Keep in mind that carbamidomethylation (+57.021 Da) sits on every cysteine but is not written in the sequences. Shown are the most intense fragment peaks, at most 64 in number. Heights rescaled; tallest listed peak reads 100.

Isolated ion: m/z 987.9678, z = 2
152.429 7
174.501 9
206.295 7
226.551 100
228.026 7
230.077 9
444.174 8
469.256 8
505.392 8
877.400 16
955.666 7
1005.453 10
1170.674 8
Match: NDVDVGTGLVGAPACGDVMK
Match confidence: toss-up
Not ruled out: n/a
Neutral mass: 1973.921 Da
Fragment matches:
230.077  b2
444.174  b4
877.400  y8
1005.453  y10

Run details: The material is from Fomitopsis pinicola. Digested with trypsin. Acquired on Orbitrap Exploris 480.